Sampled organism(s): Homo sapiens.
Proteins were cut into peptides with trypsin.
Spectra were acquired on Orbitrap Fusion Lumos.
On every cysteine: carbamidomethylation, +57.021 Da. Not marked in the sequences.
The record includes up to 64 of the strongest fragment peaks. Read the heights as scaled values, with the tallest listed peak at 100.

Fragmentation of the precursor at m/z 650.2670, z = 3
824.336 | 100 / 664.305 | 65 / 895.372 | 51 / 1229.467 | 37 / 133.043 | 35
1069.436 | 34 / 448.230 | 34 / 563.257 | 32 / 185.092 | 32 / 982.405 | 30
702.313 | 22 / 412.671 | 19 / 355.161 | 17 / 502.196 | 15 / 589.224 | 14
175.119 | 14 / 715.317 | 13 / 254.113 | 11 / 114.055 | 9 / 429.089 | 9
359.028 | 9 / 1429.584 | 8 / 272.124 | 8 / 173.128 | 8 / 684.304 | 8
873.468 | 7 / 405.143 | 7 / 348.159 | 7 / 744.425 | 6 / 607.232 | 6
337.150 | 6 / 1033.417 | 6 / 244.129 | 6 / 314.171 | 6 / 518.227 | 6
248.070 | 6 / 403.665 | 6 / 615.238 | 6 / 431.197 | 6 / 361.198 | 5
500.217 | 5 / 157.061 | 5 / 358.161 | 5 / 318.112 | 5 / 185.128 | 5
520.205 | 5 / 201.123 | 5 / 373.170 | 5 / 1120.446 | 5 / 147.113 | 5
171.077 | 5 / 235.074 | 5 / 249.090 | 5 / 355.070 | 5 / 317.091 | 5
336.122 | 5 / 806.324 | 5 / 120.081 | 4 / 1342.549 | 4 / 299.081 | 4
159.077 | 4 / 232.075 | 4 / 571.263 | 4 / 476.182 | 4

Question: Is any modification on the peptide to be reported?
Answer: Yes, the peptide bears acetylation on the N-terminus and oxidation on M5.

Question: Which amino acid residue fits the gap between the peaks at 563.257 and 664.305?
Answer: A residue mass of 101.048, that of threonine (T), matches the observed gap of 101.048.

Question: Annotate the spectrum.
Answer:
175.12 → y_1 +R
361.20 → y_2 +W
448.23 → y_3 +S
563.26 → y_4 +D
664.31 → y_5 +T
824.34 → y_6 +C
412.67 → y_6^2
895.37 → y_7 +A
982.41 → y_8 +S
1069.44 → y_9 +S
1229.47 → y_10 +C
615.24 → y_10^2
1342.55 → y_11 +I
1429.58 → y_12 +S
114.06 → b_1 +[+42.0106]-A
185.09 → b_2 +A
272.12 → b_3 +S
373.17 → b_4 +T
520.21 → b_5 +M[+15.9949]
806.32 → y_6-H2O
403.67 → y_6-H2O^2
254.11 → b_3-H2O
355.16 → b_4-H2O
502.20 → b_5-H2O
589.22 → b_6-H2O
702.31 → b_7-H2O
244.13 → a_3
159.08 → int AS
173.13 → int SI-CO
201.12 → int SI
232.08 → int AC
235.07 → int M[+15.9949]S
248.07 → int CS
249.09 → int TM[+15.9949]
318.11 → int STM[+15.9949]-H2O
336.12 → int STM[+15.9949]
348.16 → int M[+15.9949]SI
133.04 → imm C(cam)

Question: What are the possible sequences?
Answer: [+42.0106]-AASTM[+15.9949]SICSSACTDSWR (confident)

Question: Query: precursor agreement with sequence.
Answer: Expected m/z 650.2660; deviation +1.6 ppm.

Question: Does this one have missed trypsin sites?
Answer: Zero.

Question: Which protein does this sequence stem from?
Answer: Keratin-associated protein 10-10 (KRTAP10-10, P60014), residues 2 to 18.

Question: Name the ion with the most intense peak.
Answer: m/z 824.336 = y_6; the last 6 residues (CTDSWR), charge 1+.